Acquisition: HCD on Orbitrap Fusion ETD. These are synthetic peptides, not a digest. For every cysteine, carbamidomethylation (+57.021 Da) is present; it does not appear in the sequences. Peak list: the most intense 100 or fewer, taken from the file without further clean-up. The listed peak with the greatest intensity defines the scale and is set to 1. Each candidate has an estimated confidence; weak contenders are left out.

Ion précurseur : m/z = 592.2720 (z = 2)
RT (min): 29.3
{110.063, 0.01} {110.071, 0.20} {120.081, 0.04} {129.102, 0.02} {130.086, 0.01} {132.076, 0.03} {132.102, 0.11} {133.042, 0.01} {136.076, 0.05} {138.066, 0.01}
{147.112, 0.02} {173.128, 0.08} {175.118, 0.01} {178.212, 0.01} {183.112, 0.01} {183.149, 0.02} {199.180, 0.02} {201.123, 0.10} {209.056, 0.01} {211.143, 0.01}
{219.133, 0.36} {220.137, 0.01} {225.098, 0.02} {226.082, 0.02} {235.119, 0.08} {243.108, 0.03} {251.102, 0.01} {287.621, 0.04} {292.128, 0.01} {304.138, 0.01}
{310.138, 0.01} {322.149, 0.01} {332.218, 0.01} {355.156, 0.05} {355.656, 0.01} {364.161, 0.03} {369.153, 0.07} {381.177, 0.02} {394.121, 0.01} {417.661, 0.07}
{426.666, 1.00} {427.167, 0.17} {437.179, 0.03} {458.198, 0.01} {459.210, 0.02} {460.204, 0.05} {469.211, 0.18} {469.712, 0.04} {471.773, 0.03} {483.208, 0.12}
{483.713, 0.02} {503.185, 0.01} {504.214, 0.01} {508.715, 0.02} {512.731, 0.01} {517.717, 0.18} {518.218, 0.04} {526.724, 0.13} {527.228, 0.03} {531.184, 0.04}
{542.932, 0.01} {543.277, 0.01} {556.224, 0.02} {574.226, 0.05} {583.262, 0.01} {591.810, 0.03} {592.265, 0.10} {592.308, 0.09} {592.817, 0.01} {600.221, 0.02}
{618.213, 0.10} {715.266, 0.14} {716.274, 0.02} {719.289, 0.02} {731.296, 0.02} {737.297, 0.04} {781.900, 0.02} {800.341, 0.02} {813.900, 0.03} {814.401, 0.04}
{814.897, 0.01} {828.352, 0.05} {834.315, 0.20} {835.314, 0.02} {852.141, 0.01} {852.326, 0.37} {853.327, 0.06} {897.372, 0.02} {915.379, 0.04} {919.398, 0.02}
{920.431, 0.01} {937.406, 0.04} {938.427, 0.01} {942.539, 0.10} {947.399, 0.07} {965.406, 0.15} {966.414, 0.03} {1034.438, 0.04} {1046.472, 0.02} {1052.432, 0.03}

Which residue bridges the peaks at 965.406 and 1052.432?
A gap of 87.026 fits serine (S), residue mass 87.032.

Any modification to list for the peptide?
No, none to report.

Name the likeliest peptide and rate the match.
HPSHDYDISL
Confidence: 99%
Runners-up: none found

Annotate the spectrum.
426.666 [b7(2+)] | 852.326 [b7] | 219.133 [y2] | 110.071 [H immonium] | 834.315 [b7-18] | 517.717 [b9-18(2+)] | 427.167 [b7(2+) 13C] | 965.406 [b8] | 715.266 [int PSHDYD] | 526.724 [b9(2+)] | 483.208 [b8(2+)] | 132.102 [y1] | 592.265 [p(2+)] | 201.123 [y2-18] | 235.119 [b2] | 417.661 [b7-18(2+)] | 947.399 [b8-18] | 369.153 [b6(2+)] | 853.327 [b7 13C] | 136.076 [Y immonium] | 937.406 [a8] | 287.621 [b5(2+)] | 1034.438 [b9-18] | 737.297 [b6] | 518.218 [b9-18(2+) 13C] | 531.184 [int HDYD] | 966.414 [b8 13C] | 1052.432 [b9] | 527.228 [b9(2+) 13C] | 437.179 [int PSHD] | 835.314 [b7-18 13C] | 556.224 [b5-18] | 1046.472 [y9] | 225.098 [int SH] | 459.210 [b4] | 719.289 [b6-18] | 716.274 [int PSHDYD 13C] | 483.713 [b8(2+) 13C] | 322.149 [b3] | 583.262 [p-18(2+)] | 220.137 [y2 13C] | 394.121 [int DYD] | 332.218 [y3] | 304.138 [b3-18] | 503.185 [int SHDY]

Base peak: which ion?
m/z 426.666 is labelled b7(2+), which refers to the first 7 residues (HPSHDYD), charge 2+.

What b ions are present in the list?
b2, b3, b4, b5, b6, b7, b8 and b9.